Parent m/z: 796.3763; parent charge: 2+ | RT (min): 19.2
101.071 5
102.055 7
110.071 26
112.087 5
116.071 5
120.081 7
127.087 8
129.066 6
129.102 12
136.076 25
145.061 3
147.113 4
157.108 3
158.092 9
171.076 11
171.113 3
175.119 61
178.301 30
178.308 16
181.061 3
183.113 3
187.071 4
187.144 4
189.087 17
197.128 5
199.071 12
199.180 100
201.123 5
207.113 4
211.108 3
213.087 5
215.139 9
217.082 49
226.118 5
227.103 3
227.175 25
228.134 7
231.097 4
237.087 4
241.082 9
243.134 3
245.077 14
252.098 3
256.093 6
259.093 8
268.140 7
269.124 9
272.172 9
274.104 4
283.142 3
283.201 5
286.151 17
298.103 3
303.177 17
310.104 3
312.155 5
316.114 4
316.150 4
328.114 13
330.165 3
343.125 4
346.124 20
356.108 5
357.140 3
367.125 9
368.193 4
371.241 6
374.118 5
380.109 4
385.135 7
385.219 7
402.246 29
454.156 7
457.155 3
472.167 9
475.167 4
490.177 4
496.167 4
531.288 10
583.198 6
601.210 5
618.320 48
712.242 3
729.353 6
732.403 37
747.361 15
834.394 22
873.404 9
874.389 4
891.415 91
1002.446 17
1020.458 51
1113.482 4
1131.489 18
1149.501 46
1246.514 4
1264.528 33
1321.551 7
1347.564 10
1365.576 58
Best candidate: LITDEEGSESEVQR
Probability correct: 99%
Formula: C64H106N18O29
Calculated monoisotopic mass: 1590.7373 Da
Precursor error: +0.5 ppm
Matched intensity: 73%
Cleavages seen: 12 of 13
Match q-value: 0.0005
Specificity: one end was not made by the enzyme
Marked peaks:
| m/z | ion |
|---|---|
| 101.071 | Imm-Q |
| 102.055 | Imm-E |
| 112.087 | Imm-R-NH3 |
| 145.061 | internal GS |
| 157.108 | y1-H2O |
| 158.092 | y1-NH3 |
| 175.119 | y1 |
| 187.071 | internal EG |
| 187.144 | internal IT-CO |
| 189.087 | internal TD-CO |
| 197.128 | internal IT-H2O |
| 199.071 | internal TD-H2O |
| 199.180 | a2 |
| 215.139 | internal IT |
| 217.082 | internal TD |
| 227.175 | b2 |
| 228.134 | internal VQ |
| 231.097 | internal EE-CO |
| 241.082 | internal EE-H2O |
| 245.077 | internal DE |
| 256.093 | internal EGS-H2O |
| 259.093 | internal EE |
| 274.104 | internal EGS |
| 286.151 | y2-NH3 |
| 298.103 | internal EEG-H2O |
| 303.177 | y2 |
| 312.155 | internal ITD-H2O |
| 316.114 | internal EEG |
| 316.150 | internal SEV |
| 328.114 | internal TDE-H2O |
| 330.165 | internal ITD |
| 346.124 | internal TDE |
| 356.108 | internal DEE-H2O |
| 374.118 | internal DEE |
| 385.219 | y3-NH3 |
| 402.246 | y3 |
| 475.167 | internal TDEE |
| 531.288 | y4 |
| 618.320 | y5 |
| 729.353 | y6-H2O |
| 747.361 | y6 |
| 834.394 | y7 |
| 873.404 | y8-H2O |
| 874.389 | y8-NH3 |
| 891.415 | y8 |
| 1002.446 | y9-H2O |
| 1020.458 | y9 |
| 1131.489 | y10-H2O |
| 1149.501 | y10 |
| 1246.514 | y11-H2O |
| 1264.528 | y11 |
| 1347.564 | y12-H2O |
| 1365.576 | y12 |

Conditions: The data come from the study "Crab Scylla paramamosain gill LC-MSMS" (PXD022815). The specimen is from Scylla paramamosain. Digestion of the proteins employed trypsin. Fragmentation: HCD; instrument: Orbitrap Fusion Lumos.